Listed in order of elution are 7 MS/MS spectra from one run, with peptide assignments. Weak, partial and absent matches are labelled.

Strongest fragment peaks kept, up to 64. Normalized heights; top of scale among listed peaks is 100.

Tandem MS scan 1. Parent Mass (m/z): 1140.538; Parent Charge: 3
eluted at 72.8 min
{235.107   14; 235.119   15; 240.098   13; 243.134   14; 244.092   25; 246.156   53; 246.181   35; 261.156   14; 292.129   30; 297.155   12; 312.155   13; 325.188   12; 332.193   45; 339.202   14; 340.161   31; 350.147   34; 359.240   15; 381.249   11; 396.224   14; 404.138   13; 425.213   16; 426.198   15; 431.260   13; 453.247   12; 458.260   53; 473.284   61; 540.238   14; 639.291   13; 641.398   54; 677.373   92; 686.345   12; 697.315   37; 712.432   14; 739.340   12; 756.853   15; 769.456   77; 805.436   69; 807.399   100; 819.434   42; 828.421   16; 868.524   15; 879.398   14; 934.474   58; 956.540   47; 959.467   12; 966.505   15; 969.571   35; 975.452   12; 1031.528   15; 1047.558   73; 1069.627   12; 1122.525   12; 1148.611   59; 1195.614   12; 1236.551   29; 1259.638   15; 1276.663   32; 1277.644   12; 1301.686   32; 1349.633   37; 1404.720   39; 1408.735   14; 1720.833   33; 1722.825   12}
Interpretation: NPNVDPNQIEDIYWGC[Carbamidomethyl]VQQTLEQGFNIAR as its M+1 isotope
Estimated confidence: near certain
Modifications: carbamidomethylation on C16
Elemental formula: C149H224N42O49S
Calculated mass: 3417.6048 Da
Labelled peaks: {"y2": 246.156, "internal VDP": 312.155, "internal PNQ": 340.161, "y3": 359.240, "internal WGC[Carbamidomethyl]": 404.138, "b4": 425.213, "internal PNVD": 426.198, "internal PNQI": 453.247, "y4": 473.284, "b5": 540.238, "y6": 677.373, "internal PNQIED": 697.315, "y7": 805.436, "b8": 879.398, "y8": 934.474, "b9-NH3": 975.452, "y9": 1047.558, "y10": 1148.611, "b11": 1236.551, "y11-NH3": 1259.638, "y11": 1276.663, "b12": 1349.633, "y12": 1404.720, "y15": 1720.833}

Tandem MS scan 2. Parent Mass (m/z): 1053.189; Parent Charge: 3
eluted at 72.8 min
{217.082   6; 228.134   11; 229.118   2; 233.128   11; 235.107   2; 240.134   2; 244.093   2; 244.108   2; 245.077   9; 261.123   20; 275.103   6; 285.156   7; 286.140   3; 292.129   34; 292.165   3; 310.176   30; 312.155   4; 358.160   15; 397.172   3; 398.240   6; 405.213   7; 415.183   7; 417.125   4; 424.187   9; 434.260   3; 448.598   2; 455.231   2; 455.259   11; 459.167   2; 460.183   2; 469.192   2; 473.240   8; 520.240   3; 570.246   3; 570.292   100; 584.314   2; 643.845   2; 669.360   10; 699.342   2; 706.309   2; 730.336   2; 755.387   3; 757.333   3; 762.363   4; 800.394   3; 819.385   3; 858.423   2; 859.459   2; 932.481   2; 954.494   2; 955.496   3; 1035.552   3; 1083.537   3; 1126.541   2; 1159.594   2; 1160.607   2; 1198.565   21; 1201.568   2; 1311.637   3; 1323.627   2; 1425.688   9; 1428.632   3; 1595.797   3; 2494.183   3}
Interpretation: YQIDEIGINITDWGINLDEGDIVPYYK as its M+1 isotope
Estimated confidence: near certain
Modifications: none
Elemental formula: C145H214N32O47
Calculated mass: 3155.5339 Da
Labelled peaks: {"internal TD": 217.082, "internal IN": 228.134, "internal ID": 229.118, "internal PY-CO": 233.128, "internal WG": 244.108, "internal DE": 245.077, "internal PY": 261.123, "b2-NH3": 275.103, "internal GIN": 285.156, "internal GDI": 286.140, "b2": 292.129, "y2-H2O": 292.165, "y2": 310.176, "internal IDE": 358.160, "internal IGIN": 398.240, "b3": 405.213, "internal DEIG": 415.183, "internal DEGD": 417.125, "internal PYY": 424.187, "y3-H2O": 455.231, "internal TDWG": 460.183, "y3": 473.240, "b4": 520.240, "y4": 570.292, "y5": 669.360, "b6": 762.363, "b7": 819.385, "b8": 932.481, "y8": 954.494, "y8 isotope": 955.496, "y9": 1083.537, "b10": 1159.594, "y10": 1198.565, "y11": 1311.637, "y12": 1425.688, "y14": 1595.797}

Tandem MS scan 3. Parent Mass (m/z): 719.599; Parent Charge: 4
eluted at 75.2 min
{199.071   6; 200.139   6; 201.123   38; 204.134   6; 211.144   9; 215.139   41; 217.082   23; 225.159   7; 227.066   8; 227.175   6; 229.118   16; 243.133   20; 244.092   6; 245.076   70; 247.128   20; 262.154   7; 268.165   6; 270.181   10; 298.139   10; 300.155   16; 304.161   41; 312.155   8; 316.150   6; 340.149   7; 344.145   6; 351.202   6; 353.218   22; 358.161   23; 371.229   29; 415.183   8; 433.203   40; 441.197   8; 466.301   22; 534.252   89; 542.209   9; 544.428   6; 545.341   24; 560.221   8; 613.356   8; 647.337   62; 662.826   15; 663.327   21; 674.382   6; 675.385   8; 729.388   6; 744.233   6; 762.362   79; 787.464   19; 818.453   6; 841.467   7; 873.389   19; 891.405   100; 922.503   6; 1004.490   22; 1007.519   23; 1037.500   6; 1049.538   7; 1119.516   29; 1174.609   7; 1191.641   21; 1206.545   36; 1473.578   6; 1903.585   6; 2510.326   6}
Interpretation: GVITLEDLADQGVDELSDIEDLTEER as its M+1 isotope
Estimated confidence: near certain
Modifications: none
Elemental formula: C120H196N30O51
Calculated mass: 2873.3666 Da
Labelled peaks: {"internal LS": 201.123, "internal IT": 215.139, "internal ED-CO": 217.082, "internal ED-H2O": 227.066, "internal DL": 229.118, "internal LE": 243.133, "internal DQ": 244.092, "internal ED": 245.076, "b3": 270.181, "internal LSD-H2O": 298.139, "internal DLA": 300.155, "y2": 304.161, "internal LSD": 316.150, "internal LED-H2O": 340.149, "internal VDE": 344.145, "b4-H2O": 353.218, "internal LED": 358.161, "b4": 371.229, "internal DLAD": 415.183, "y3": 433.203, "b5-H2O": 466.301, "y4": 534.252, "b6": 613.356, "y5": 647.337, "y6": 762.362, "b8": 841.467, "y7-H2O": 873.389, "y7": 891.405, "y8": 1004.490, "y9": 1119.516, "y10": 1206.545}

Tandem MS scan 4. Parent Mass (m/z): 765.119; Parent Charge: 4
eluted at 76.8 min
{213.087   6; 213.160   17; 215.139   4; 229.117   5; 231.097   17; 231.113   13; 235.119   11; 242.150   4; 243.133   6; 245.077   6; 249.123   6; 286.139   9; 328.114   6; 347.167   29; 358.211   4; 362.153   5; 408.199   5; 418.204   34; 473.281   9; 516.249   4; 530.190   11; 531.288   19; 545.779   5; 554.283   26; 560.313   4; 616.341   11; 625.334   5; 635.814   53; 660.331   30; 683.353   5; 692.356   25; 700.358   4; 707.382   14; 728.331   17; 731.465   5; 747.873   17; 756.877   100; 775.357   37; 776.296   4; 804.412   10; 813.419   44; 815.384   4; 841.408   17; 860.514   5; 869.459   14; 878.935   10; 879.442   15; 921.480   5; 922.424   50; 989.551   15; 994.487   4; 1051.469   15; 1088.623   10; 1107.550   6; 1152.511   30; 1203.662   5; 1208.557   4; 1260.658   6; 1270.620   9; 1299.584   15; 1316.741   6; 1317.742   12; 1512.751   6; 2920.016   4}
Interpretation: HPERPYVLDYIELMFTEFDELAGDR as its M+2 isotope
Estimated confidence: near certain
Modifications: none
Elemental formula: C139H203N33O43S
Calculated mass: 3054.4433 Da
Labelled peaks: {"internal TE-H2O": 213.087, "internal VL": 213.160, "internal IE-CO": 215.139, "internal LD": 229.117, "internal TE": 231.097, "internal FT-H2O": 231.113, "b2": 235.119, "internal LAG": 242.150, "internal IE": 243.133, "internal DE": 245.077, "internal FT": 249.123, "y3": 347.167, "y4": 418.204, "y5": 531.288, "b9²⁺": 554.283, "b10²⁺": 635.814, "y6": 660.331, "b11-H2O²⁺": 683.353, "b11²⁺": 692.356, "b12-H2O²⁺": 747.873, "b12²⁺": 756.877, "y7": 775.357, "b13-H2O²⁺": 804.412, "b13²⁺": 813.419, "b14²⁺": 878.935, "b7": 879.442, "y8": 922.424, "b16-NH3²⁺": 994.487, "y9": 1051.469, "b9": 1107.550, "y10": 1152.511, "b10": 1270.620, "y11": 1299.584, "b12": 1512.751}

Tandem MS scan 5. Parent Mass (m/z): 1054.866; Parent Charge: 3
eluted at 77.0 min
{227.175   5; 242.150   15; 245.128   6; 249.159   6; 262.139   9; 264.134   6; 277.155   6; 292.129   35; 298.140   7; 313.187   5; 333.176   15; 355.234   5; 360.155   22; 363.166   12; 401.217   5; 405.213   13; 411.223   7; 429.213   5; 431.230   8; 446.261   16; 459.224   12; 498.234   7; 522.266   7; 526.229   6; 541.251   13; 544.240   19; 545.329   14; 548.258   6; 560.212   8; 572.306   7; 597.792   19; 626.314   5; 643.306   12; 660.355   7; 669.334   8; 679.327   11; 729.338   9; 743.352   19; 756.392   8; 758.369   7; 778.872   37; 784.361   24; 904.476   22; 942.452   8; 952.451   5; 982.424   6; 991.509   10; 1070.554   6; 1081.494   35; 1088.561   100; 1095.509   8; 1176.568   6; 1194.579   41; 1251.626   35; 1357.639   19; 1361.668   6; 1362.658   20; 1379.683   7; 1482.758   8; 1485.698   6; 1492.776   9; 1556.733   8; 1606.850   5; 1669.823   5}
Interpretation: VGDLHFDPAELYQALLQYPSPFDVIADK as its M+1 isotope
Estimated confidence: near certain
Modifications: none
Elemental formula: C148H217N33O44
Calculated mass: 3160.5757 Da
Labelled peaks: {"internal LL": 227.175, "internal LQ": 242.150, "internal PF": 245.128, "internal LY-CO": 249.159, "y2": 262.139, "internal YQ-CO": 264.134, "internal LY": 277.155, "internal YQ": 292.129, "internal PAE": 298.140, "internal QAL": 313.187, "y3": 333.176, "internal LLQ": 355.234, "internal FDP": 360.155, "internal YQA": 363.166, "internal LYQ": 405.213, "internal PAEL": 411.223, "internal PSPF": 429.213, "y4": 446.261, "internal PFDV": 459.224, "b5": 522.266, "b10²⁺": 541.251, "internal PSPFD": 544.240, "y5": 545.329, "internal PFDVI": 572.306, "b11²⁺": 597.792, "y11²⁺": 626.314, "internal PSPFDV": 643.306, "y6": 660.355, "b6": 669.334, "b12²⁺": 679.327, "b13²⁺": 743.352, "b14²⁺": 778.872, "b7": 784.361, "y8": 904.476, "b9": 952.451, "y9": 991.509, "y10-H2O": 1070.554, "b10": 1081.494, "y10": 1088.561, "b11-H2O": 1176.568, "b11": 1194.579, "y11": 1251.626, "b12": 1357.639, "y12-H2O": 1361.668, "y12-NH3": 1362.658, "y12": 1379.683, "b13": 1485.698, "y13": 1492.776, "b14": 1556.733, "b15": 1669.823}

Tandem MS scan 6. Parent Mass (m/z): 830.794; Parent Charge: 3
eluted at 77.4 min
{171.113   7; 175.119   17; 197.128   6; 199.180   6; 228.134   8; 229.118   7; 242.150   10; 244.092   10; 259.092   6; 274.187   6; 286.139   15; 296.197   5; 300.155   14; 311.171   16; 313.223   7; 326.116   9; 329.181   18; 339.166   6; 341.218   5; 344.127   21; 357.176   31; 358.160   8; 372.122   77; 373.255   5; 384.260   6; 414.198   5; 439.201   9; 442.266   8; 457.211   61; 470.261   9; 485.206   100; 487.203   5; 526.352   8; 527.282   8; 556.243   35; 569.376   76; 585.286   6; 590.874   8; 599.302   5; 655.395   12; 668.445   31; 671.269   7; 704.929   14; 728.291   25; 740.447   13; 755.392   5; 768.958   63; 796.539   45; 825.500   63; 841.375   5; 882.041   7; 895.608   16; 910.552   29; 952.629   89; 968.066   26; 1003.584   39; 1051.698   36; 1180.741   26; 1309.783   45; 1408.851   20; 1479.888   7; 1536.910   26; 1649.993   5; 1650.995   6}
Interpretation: C[Pyro-carbamidomethyl]DLIADGIIGAVEEVGVKVPVVVR
Estimated confidence: likely
Labelled peaks: {"internal GI": 171.113, "y1": 175.119, "internal VP": 197.128, "internal GAV": 228.134, "internal DL": 229.118, "internal IGA": 242.150, "internal ADG": 244.092, "internal EE": 259.092, "y2": 274.187, "internal DGI": 286.139, "internal VPV": 296.197, "internal IAD": 300.155, "internal GIIG": 341.218, "a3": 344.127, "internal IADG": 357.176, "internal VEE": 358.160, "b3": 372.122, "y3": 373.255, "internal VGVK": 384.260, "a4": 457.211, "b4": 485.206, "y10²⁺": 526.352, "b5": 556.243, "y5": 569.376, "y11²⁺": 590.874, "y12²⁺": 655.395, "y6": 668.445, "b6": 671.269, "y13²⁺": 704.929, "b7": 728.291, "y14²⁺": 740.447, "y15²⁺": 768.958, "y7": 796.539, "y16²⁺": 825.500, "b8": 841.375, "y17²⁺": 882.041, "y8": 895.608, "y18²⁺": 910.552, "y9": 952.629, "y19²⁺": 968.066, "y20²⁺": 1003.584, "y10": 1051.698, "y11": 1180.741, "y12": 1309.783, "y13": 1408.851, "y14": 1479.888, "y15": 1536.910, "y16": 1649.993, "y16 isotope": 1650.995}

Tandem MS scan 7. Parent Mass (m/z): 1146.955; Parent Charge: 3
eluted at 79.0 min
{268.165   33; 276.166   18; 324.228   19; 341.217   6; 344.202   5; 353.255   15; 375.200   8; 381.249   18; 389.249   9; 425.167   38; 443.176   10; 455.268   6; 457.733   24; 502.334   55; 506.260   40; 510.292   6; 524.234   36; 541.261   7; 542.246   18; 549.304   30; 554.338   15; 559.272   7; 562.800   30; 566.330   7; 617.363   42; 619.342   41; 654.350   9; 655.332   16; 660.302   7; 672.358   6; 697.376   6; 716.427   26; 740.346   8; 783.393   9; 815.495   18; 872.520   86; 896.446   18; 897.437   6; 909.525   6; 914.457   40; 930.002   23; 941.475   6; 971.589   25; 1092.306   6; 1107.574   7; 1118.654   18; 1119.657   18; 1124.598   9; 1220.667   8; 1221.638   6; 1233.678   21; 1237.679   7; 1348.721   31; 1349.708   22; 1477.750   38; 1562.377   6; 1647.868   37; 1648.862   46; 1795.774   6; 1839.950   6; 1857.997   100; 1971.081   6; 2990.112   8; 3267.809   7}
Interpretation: QTETVLGANPLIMVLPIGIEDDFVGVVDLLTR as its M+1 isotope
Estimated confidence: near certain
Modifications: none
Elemental formula: C155H257N37O48S
Calculated mass: 3436.8527 Da
Labelled peaks: {"internal PIG": 268.165, "y2": 276.166, "internal PLI": 324.228, "internal VLGA": 341.217, "internal IMV": 344.202, "internal LPIG": 381.249, "y3": 389.249, "b4-NH3": 443.176, "internal PLIM": 455.268, "y4": 502.334, "internal PIGIE": 510.292, "b5-H2O": 541.261, "b5-NH3": 542.246, "internal PLIMV": 554.338, "b5": 559.272, "y5": 617.363, "b6-H2O": 654.350, "b6-NH3": 655.332, "b6": 672.358, "y6": 716.427, "b8-NH3": 783.393, "y7": 815.495, "y8": 872.520, "b9-H2O": 896.446, "b9-NH3": 897.437, "b9": 914.457, "y9": 971.589, "b11-NH3": 1107.574, "y10": 1118.654, "y10 isotope": 1119.657, "b11": 1124.598, "y11": 1233.678, "b12": 1237.679, "y12": 1348.721, "y13": 1477.750, "y15": 1647.868, "y15 isotope": 1648.862, "y17": 1857.997, "y18": 1971.081}

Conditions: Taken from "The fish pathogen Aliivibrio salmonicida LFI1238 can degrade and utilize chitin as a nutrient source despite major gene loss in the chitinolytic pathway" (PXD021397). Sample species: Aliivibrio salmonicida LFI1238. The peptides result from digestion with trypsin. The peptide ions were fragmented by HCD; the mass spectrometer was Q Exactive.